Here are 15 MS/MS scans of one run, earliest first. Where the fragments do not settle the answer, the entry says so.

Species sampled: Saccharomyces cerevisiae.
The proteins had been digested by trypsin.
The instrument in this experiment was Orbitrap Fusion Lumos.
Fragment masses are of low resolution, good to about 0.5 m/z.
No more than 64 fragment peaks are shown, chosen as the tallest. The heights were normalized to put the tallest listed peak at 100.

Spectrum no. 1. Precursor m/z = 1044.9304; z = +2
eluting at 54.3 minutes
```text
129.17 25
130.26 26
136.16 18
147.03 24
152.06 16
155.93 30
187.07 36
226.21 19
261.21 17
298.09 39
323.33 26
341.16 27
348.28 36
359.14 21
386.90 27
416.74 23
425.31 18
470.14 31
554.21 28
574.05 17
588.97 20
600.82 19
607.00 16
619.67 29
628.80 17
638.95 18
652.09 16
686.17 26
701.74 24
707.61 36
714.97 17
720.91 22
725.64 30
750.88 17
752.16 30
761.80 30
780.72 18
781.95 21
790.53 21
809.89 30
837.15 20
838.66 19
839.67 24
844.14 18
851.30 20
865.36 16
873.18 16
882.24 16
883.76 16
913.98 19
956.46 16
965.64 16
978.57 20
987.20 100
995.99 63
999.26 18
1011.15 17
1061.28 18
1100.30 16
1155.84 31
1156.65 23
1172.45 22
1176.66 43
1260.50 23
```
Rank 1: EADATPDDDRSSIS[Phospho]SNSNK (45%); or EADATPDDDRSSISS[Phospho]NSNK (40%); or EADATPDDDRSSISSNS[Phospho]NK (10%)
Localization is not certain.
Protein: Maintenance of telomere capping protein 1 (MTC1, P47018) | Measured neutral mass: 2087.846 Da
Marked peaks (first sequence): 147.03 y1 | 261.21 y2 | 298.09 b3-H2O | 348.28 y3 | 359.14 a4 | 386.90 b4 | 470.14 b5-H2O | 588.97 y11-H3PO4 2+ | 995.99 parent-H3PO4 2+ | 1176.66 y11-H3PO4 | 1260.50 b12

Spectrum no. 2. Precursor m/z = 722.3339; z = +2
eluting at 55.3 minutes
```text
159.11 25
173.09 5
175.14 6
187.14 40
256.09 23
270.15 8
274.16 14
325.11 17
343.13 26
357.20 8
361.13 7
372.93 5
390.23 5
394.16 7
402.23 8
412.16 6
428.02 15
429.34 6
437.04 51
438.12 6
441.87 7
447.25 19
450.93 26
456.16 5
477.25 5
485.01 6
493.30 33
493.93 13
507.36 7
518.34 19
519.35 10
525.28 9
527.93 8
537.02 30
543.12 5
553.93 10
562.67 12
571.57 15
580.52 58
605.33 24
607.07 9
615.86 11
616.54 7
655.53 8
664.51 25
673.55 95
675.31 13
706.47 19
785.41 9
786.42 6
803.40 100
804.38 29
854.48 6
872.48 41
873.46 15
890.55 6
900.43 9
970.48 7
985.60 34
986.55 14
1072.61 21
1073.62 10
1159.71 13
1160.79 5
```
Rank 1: DASSLS[Phospho]PTSAGSRK (99%)
Error: +9.0 ppm | Matched intensity: 73% | Bonds covered: 10 of 13 | Protein: Bromodomain-containing factor 1 (BDF1, P35817) | Measured neutral mass: 1442.653 Da | Order not shown by the fragments: D1-A2, S12-K14
Marked peaks: 159.11 a2 | 187.14 b2 | 256.09 b3-H2O | 274.16 b3 | 343.13 b4-H2O | 361.13 b4 | 390.23 y3 | 402.23 y8 2+ | 429.34 y4-H2O | 437.04 y9-H3PO4 2+ | 447.25 y4 | 456.16 b5-H2O | 493.30 y10-H3PO4 2+ | 518.34 y5 | 537.02 y11-H3PO4 2+ | 543.12 b6-H3PO4 | 580.52 y12-H3PO4 2+ | 605.33 y6 | 615.86 y13-H3PO4 2+ | 673.55 parent-H3PO4 2+ | 706.47 y7 | 785.41 y8-H2O | 803.40 y8 | 804.38 y8 M+1 | 872.48 y9-H3PO4 | 873.46 y9-H3PO4 M+1 | 970.48 y9 | 985.60 y10-H3PO4 | 986.55 y10-H3PO4 M+1 | 1072.61 y11-H3PO4 | 1073.62 y11-H3PO4 M+1 | 1159.71 y12-H3PO4 | 1160.79 y12-H3PO4 M+1

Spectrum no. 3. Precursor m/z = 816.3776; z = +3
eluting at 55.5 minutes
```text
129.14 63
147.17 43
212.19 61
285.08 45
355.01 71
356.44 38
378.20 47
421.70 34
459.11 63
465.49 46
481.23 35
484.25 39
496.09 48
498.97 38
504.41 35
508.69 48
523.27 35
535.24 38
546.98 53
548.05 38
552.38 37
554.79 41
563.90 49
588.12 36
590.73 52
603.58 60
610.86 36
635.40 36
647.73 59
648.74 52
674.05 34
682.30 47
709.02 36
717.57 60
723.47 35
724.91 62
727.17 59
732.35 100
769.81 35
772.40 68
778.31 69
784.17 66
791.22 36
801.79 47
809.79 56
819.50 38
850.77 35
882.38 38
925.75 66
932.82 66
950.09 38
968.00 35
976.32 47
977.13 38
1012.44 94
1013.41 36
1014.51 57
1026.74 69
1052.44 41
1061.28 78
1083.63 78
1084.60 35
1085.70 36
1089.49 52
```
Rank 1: KTS[Phospho]VSTNAENDHASSLHEGNLR (50%); or KT[Phospho]SVSTNAENDHASSLHEGNLR (40%); or KTSVS[Phospho]TNAENDHASSLHEGNLR (10%)
Localization is not certain.
Protein: Increased rDNA silencing protein 4 (IRS4, P36115) | Measured neutral mass: 2446.111 Da
Marked peaks (first sequence): 459.11 y4 | 496.09 b4 | 588.12 y5 | 610.86 y11 2+ | 784.17 parent-H3PO4 3+ | 882.38 y16 2+ | 932.82 y17 2+ | 976.32 y18 2+ | 1012.44 y9 | 1013.41 y9 M+1 | 1083.63 y10 | 1084.60 y10 M+1

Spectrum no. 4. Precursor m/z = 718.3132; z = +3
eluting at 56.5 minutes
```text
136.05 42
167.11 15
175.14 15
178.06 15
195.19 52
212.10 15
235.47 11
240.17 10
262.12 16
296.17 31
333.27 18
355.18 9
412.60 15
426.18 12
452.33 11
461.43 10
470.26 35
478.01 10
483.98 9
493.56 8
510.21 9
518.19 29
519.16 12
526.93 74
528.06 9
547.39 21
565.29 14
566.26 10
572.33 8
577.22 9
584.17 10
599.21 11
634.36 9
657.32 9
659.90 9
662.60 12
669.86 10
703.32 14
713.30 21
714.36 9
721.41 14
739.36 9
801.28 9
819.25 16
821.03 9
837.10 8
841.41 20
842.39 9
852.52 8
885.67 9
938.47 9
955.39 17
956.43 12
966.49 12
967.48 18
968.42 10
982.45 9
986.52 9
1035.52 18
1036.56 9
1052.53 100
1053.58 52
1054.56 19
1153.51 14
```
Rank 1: GHTSSISS[Phospho]YTPNQNEHASR (35%); or GHTSSIS[Phospho]SYTPNQNEHASR (25%); or GHTSS[Phospho]ISSYTPNQNEHASR (15%); or GHTS[Phospho]SISSYTPNQNEHASR (10%)
Localization is not certain.
Protein: COPII coat assembly protein SEC16 (SEC16, P48415) | Measured neutral mass: 2151.918 Da
Marked peaks (first sequence): 136.05 immonium Y | 167.11 a2 or y3 2+ | 175.14 y1 | 195.19 b2 | 262.12 y2 | 296.17 b3 | 333.27 y3 | 355.18 a4 | 470.26 y4 or b5 | 526.93 y9 2+ | 565.29 b6-H2O | 577.22 y10 2+ | 713.30 y6 | 714.36 y6 M+1 | 739.36 b8-H3PO4 | 837.10 y15-H3PO4 2+ | 841.41 y7 | 938.47 y8-NH3 | 955.39 y8 | 956.43 y8 M+1 | 1035.52 y9-NH3 | 1036.56 y9-NH3 M+1 | 1052.53 y9 | 1053.58 y9 M+1 | 1153.51 y10

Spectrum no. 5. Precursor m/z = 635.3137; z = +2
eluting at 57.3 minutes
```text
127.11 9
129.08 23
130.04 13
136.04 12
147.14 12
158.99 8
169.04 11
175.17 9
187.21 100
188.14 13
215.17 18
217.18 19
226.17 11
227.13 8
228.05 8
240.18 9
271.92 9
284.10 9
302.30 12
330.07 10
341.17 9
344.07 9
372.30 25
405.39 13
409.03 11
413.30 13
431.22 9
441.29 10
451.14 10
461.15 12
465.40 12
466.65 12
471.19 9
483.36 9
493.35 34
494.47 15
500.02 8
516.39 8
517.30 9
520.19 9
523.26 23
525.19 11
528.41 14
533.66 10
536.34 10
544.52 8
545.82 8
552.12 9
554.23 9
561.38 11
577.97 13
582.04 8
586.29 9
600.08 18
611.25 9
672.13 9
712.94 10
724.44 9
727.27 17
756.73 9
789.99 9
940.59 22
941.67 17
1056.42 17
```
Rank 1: DVSQITSS[Phospho]PKK (85%); or DVSQIT[Phospho]SSPKK (5%); or DVSQITS[Phospho]SPKK (5%)
Localization is not certain.
Error: +9.1 ppm | Matched intensity: 28% | Bonds covered: 6 of 10 | Protein: Serine/threonine-protein kinase RCK2 (RCK2, P38623) | Measured neutral mass: 1268.613 Da | Order not shown by the fragments: Q4-I5, T6-S8, P9-K10
Marked peaks (first sequence): 147.14 y1 | 187.21 a2 | 215.17 b2 | 284.10 b3-H2O | 302.30 b3 | 372.30 y3 | 413.30 b4-NH3 | 441.29 y4-H3PO4 | 528.41 y5-H3PO4 or y9 2+ | 577.97 y10 2+ | 727.27 y6

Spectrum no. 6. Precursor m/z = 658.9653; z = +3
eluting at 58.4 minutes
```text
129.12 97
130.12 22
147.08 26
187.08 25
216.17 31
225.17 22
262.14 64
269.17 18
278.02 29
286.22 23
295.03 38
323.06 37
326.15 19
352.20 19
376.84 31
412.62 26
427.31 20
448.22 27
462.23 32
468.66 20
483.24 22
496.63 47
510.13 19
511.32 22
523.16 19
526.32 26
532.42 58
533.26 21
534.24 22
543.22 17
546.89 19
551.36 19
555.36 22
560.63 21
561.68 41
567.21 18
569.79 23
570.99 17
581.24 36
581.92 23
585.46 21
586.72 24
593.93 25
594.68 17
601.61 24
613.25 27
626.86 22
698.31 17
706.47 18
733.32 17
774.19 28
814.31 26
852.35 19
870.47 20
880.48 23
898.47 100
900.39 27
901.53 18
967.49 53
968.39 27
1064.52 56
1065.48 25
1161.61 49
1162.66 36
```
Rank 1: SKT[Phospho]SAQMPPPHENIDDK (50%); or SKTS[Phospho]AQMPPPHENIDDK (35%); or S[Phospho]KTSAQMPPPHENIDDK (10%)
Localization is not certain.
Protein: Ammonium transporter MEP2 (MEP2, P41948) | Measured neutral mass: 1973.874 Da
Marked peaks (first sequence): 129.12 y1-H2O | 147.08 y1 | 216.17 b2 | 262.14 y2 | 278.02 b5 2+ | 555.36 b5 | 581.24 y10 2+ | 733.32 y6 | 814.31 b7 | 852.35 y7-H2O | 870.47 y7 | 880.48 y15 2+ | 967.49 y8 | 968.39 y8 M+1 | 1064.52 y9 | 1065.48 y9 M+1 | 1161.61 y10 | 1162.66 y10 M+1

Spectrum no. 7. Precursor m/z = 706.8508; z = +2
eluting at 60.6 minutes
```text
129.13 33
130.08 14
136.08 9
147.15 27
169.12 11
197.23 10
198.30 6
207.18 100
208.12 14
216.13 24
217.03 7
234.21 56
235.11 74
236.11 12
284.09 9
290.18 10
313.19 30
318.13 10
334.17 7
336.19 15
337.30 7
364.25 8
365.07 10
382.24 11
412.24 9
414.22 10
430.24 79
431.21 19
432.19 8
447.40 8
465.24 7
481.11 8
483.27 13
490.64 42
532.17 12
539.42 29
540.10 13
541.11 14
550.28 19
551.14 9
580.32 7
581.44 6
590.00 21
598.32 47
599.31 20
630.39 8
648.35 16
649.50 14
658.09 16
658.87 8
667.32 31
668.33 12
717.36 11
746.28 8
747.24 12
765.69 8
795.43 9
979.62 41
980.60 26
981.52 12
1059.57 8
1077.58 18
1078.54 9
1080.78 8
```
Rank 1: SFTPSKS[Phospho]PAPVSK (99%)
Error: +8.6 ppm | Matched intensity: 69% | Bonds covered: 8 of 12 | Protein: Actin-binding protein (ABP1, P15891) | Measured neutral mass: 1411.687 Da | Order not shown by the fragments: S1-F2, P4-S5, P8-A9, P10-V11
Marked peaks: 129.13 y1-H2O | 147.15 y1 | 207.18 a2 | 216.13 y2-H2O | 234.21 y2 | 235.11 b2 | 318.13 b3-H2O | 334.17 y7-H3PO4 2+ | 336.19 b3 | 412.24 y4-H2O | 430.24 y4 | 431.21 y4 M+1 | 447.40 y8 2+ | 483.27 y5-H2O | 490.64 y9 2+ or y10-H3PO4 2+ | 539.42 y10 2+ | 580.32 y6-H2O | 590.00 y11 2+ | 598.32 y6 | 599.31 y6 M+1 | 630.39 b6-H2O | 648.35 b6 | 658.09 parent-H3PO4 2+ | 667.32 y7-H3PO4 | 668.33 y7-H3PO4 M+1 | 717.36 b7-H3PO4 | 795.43 y8-H3PO4 | 979.62 y10-H3PO4 | 1059.57 y10-H2O | 1077.58 y10 | 1078.54 y10 M+1

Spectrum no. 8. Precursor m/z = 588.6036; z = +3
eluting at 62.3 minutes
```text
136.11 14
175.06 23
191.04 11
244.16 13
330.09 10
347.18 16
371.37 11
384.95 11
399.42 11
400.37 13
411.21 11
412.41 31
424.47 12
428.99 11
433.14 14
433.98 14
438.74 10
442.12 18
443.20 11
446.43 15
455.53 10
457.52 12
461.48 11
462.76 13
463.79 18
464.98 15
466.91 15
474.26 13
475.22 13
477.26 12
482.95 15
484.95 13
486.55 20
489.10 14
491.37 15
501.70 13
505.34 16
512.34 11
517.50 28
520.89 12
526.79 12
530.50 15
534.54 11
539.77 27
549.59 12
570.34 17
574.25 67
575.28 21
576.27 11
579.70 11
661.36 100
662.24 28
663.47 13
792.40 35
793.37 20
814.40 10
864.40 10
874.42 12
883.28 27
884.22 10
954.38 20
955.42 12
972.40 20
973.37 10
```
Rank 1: RSSSTGT[Phospho]GSAMSGGLATR (45%); or RSS[Phospho]STGTGSAMSGGLATR (20%); or RSSS[Phospho]TGTGSAMSGGLATR (10%); or RS[Phospho]SSTGTGSAMSGGLATR (10%)
Localization is not certain.
Protein: Protein BIM1 (BIM1, P40013) | Measured neutral mass: 1762.789 Da
Marked peaks (first sequence): 175.06 y1 | 244.16 b2 | 347.18 y3 | 574.25 y6 | 661.36 y7 | 662.24 y7 M+1 | 792.40 y8 | 793.37 y8 M+1 | 814.40 b8 | 874.42 b10-H3PO4 | 883.28 b9-H2O | 884.22 b9-H2O M+1 | 954.38 b10-H2O | 955.42 b10-H2O M+1 | 972.40 b10 | 973.37 b10 M+1

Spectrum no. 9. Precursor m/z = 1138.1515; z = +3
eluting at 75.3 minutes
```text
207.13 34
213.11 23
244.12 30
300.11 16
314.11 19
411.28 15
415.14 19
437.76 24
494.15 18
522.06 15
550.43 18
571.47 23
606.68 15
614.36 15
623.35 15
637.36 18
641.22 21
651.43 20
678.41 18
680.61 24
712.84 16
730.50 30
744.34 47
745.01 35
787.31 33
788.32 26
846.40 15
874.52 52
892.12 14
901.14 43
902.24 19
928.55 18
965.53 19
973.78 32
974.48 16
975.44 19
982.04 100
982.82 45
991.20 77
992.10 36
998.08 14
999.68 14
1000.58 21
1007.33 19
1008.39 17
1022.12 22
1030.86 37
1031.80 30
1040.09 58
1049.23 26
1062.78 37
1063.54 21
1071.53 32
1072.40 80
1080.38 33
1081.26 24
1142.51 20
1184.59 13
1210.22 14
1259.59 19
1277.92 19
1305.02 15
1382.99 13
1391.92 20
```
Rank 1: KQQHRPVPATSAGEPTDETEPES[Phospho]DT[Phospho]EVETS (30%); or KQQHRPVPATSAGEPTDET[Phospho]EPESDT[Phospho]EVETS (20%); or KQQHRPVPATSAGEPTDET[Phospho]EPES[Phospho]DTEVETS (20%)
Localization is not certain.
Measured neutral mass: 3411.433 Da
Marked peaks (first sequence): 207.13 y2 | 437.76 b7 2+ | 522.06 b9 2+ or b4 | 651.43 b12 2+ | 678.41 b5 | 744.34 b14 2+ | 874.52 b7 | 892.12 b17-H2O 2+ | 901.14 b17 2+ | 965.53 b18 2+ | 1071.53 b20-H2O 2+ | 1080.38 b20 2+ | 1184.59 b22-H2O 2+

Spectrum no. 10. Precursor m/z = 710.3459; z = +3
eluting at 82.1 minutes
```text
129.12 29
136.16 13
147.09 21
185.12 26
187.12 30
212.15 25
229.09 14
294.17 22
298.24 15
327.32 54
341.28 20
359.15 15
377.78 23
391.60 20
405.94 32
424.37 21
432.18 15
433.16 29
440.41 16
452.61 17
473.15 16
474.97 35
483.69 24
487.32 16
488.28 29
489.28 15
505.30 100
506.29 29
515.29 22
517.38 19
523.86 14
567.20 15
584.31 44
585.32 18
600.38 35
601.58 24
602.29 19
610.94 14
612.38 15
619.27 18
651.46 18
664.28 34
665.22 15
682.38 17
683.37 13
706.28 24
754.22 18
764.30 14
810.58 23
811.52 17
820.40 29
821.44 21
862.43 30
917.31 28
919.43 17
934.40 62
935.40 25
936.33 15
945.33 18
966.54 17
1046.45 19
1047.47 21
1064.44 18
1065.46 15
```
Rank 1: RGSTIS[Phospho]PTTTINNSNPNFK (65%); or RGSTISPT[Phospho]TTINNSNPNFK (10%); or RGS[Phospho]TISPTTTINNSNPNFK (5%); or RGST[Phospho]ISPTTTINNSNPNFK (5%)
Localization is not certain.
Protein: Zinc finger protein MSN4 (MSN4, P33749) | Measured neutral mass: 2128.016 Da
Marked peaks (first sequence): 129.12 a1 or y1-H2O | 147.09 y1 | 294.17 y2 | 341.28 b7-H3PO4 2+ | 487.32 a5 or y4-H2O | 488.28 y4-NH3 | 505.30 y4 | 506.29 y4 M+1 | 515.29 b5 | 584.31 b6-H3PO4 | 585.32 b6-H3PO4 M+1 | 602.29 y5-NH3 | 619.27 y5 | 664.28 b6-H2O | 682.38 b6 | 706.28 y6 | 820.40 y7 | 862.43 b8-H2O | 934.40 y8 | 935.40 y8 M+1 | 1047.47 y9 | 1064.44 b10-H2O | 1065.46 b10-H2O M+1

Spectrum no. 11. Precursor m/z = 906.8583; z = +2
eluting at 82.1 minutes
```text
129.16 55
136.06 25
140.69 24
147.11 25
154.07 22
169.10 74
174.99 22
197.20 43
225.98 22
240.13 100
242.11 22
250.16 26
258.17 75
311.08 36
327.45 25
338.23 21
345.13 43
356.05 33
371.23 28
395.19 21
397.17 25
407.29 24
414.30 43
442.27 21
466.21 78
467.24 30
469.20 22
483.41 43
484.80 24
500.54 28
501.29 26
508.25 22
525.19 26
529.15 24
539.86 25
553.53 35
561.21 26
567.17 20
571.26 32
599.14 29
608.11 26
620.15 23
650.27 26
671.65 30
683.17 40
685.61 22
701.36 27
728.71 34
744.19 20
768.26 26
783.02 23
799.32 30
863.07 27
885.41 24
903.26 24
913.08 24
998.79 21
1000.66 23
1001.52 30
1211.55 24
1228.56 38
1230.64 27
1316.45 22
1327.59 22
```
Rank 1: SST[Phospho]INNDSDSLSS[Phospho]PTK (45%); or SS[Phospho]TINNDSDSLSS[Phospho]PTK (20%); or S[Phospho]STINNDSDSLSS[Phospho]PTK (20%)
Localization is not certain.
Protein: Protein SSD1 (SSD1, P24276) | Measured neutral mass: 1811.702 Da
Marked peaks (first sequence): 129.16 y1-H2O | 147.11 y1 or a2 | 174.99 b2 | 258.17 b3-H3PO4 | 338.23 b3-H2O | 345.13 y3 | 356.05 b3 | 371.23 b4-H3PO4 | 414.30 y4-H3PO4 | 469.20 b4 | 501.29 y5-H3PO4 or y9 2+ | 599.14 y5 | 701.36 y7-H3PO4 | 799.32 y7 | 903.26 y9-H3PO4 | 1001.52 y9 | 1230.64 y11

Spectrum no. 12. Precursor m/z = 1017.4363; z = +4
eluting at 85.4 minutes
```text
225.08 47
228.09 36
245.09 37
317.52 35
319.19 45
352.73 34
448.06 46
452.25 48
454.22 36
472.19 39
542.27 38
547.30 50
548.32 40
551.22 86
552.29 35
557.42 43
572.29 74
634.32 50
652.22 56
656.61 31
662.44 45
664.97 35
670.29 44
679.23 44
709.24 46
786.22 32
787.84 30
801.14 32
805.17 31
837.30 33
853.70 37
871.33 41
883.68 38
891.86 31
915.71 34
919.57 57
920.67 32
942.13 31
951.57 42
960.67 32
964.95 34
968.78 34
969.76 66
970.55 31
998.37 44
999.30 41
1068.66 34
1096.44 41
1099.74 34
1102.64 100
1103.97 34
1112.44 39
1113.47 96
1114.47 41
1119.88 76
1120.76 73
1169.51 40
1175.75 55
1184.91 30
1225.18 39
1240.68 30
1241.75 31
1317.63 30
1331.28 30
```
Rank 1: HSAGVVTC[Carbamidomethyl]ADDVSGDGSGGDTKKEEDVVQVTES[Phospho]PS[Phospho]SGSR (40%); or HSAGVVTC[Carbamidomethyl]ADDVSGDGSGGDTKKEEDVVQVTES[Phospho]PSS[Phospho]GSR (30%); or HSAGVVTC[Carbamidomethyl]ADDVSGDGSGGDTKKEEDVVQVTES[Phospho]PSSGS[Phospho]R (5%)
Localization is not certain.
Measured neutral mass: 4065.716 Da
Marked peaks (first sequence): 225.08 b2 | 319.19 y3 | 452.25 b5 | 551.22 b6 | 552.29 b6 M+1 | 557.42 b11 2+ | 572.29 y6-H3PO4 | 670.29 y6 | 837.30 y7 | 998.37 b10 | 1112.44 y19 2+ | 1113.47 b11 | 1114.47 b11 M+1 | 1169.51 y20 2+

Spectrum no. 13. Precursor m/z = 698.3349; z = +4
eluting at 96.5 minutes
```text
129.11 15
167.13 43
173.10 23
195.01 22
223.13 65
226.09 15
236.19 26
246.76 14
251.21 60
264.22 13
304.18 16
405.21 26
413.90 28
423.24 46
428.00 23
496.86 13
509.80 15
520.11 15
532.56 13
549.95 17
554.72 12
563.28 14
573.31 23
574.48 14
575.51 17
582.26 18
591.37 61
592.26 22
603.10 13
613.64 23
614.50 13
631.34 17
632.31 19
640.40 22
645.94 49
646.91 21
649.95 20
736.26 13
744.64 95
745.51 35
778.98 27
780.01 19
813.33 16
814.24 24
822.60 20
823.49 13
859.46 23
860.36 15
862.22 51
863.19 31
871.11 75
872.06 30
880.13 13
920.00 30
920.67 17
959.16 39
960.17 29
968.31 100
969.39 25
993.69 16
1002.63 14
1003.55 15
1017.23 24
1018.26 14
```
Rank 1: HIATPAPS[Phospho]PPSS[Phospho]PQLMHLGEGPRPR (90%)
Error: +8.3 ppm | Matched intensity: 44% | Bonds covered: 8 of 24 | Protein: Factor arrest protein 11 (FAR11, P53917) | Measured neutral mass: 2789.310 Da | Order not shown by the fragments: H1-I2, A3-T4, P5-A6, P7-S8, P10-S12, P13-M16, H17-E20, G21-R25
Marked peaks: 223.13 a2 | 251.21 b2 | 304.18 b3-H2O | 405.21 b4-H2O | 423.24 b4 | 496.86 y13 3+ | 509.80 y9 2+ | 520.11 b5 or b11-H3PO4 2+ | 573.31 b6-H2O | 575.51 y10 2+ or y15-H2O 3+ | 582.26 y5 | 591.37 b6 | 592.26 b6 M+1 | 744.64 y13 2+ | 778.98 y14-H3PO4 2+ | 822.60 y15-H3PO4 2+ | 871.11 y16-H3PO4 2+ or y15 2+ | 920.00 y16 2+ | 968.31 y17 2+

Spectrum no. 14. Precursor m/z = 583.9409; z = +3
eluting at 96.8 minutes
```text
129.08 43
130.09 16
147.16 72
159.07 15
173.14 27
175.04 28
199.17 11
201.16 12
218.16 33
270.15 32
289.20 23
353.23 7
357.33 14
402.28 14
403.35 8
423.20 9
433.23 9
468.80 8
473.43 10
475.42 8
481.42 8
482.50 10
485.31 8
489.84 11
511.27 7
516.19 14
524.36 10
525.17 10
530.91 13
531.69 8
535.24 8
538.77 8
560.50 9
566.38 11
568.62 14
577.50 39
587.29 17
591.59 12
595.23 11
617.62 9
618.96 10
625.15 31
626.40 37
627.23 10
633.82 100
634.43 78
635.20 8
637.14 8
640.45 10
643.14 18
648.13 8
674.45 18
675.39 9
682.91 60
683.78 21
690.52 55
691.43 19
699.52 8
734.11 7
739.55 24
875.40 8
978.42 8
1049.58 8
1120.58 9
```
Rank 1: SSILS[Phospho]RANS[Phospho]SANLAAK (70%); or SSILSRANS[Phospho]S[Phospho]ANLAAK (15%)
Localization is not certain.
Measured neutral mass: 1748.801 Da
Marked peaks (first sequence): 129.08 y1-H2O | 147.16 y1 | 175.04 b2 | 201.16 y2-NH3 or b4 2+ | 218.16 y2 | 270.15 b3-H2O | 289.20 y3 | 402.28 y4 | 489.84 b9-H3PO4 2+ | 516.19 y5 | 538.77 b9 2+ | 587.29 y6 | 617.62 b11 2+ | 626.40 b6-H3PO4 or y12-H3PO4 2+ | 674.45 y7 | 739.55 y14-H3PO4 2+ | 978.42 b9-H3PO4

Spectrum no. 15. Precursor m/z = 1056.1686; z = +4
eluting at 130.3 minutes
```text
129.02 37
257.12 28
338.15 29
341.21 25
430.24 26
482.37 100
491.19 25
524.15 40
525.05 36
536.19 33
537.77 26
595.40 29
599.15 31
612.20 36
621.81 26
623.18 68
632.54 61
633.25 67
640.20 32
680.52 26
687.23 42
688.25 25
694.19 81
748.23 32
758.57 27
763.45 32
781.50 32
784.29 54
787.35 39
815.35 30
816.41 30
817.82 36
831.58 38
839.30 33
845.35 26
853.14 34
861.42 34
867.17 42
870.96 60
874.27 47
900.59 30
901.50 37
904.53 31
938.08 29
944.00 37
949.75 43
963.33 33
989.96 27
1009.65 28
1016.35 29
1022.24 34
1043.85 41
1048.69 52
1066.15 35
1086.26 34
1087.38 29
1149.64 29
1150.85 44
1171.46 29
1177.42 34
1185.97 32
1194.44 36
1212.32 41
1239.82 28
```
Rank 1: DHEAAVAS[Phospho]VTAADNDDPMDIDDTDADT[Phospho]DAENLDPSSQSK (30%); or DHEAAVASVTAADNDDPMDIDDT[Phospho]DADT[Phospho]DAENLDPSSQSK (20%); or DHEAAVASVT[Phospho]AADNDDPMDIDDTDADT[Phospho]DAENLDPSSQSK (15%); or DHEAAVAS[Phospho]VTAADNDDPMDIDDT[Phospho]DADTDAENLDPSSQSK (10%)
Localization is not certain.
Measured neutral mass: 4220.645 Da
Marked peaks (first sequence): 129.02 y1-H2O | 482.37 b10-H3PO4 2+ | 524.15 b5 | 536.19 y5 | 623.18 b6 | 633.25 y6 | 694.19 b7 | 748.23 y7 | 831.58 b17-H3PO4 2+ or b16 2+ | 861.42 y8 | 963.33 b10-H3PO4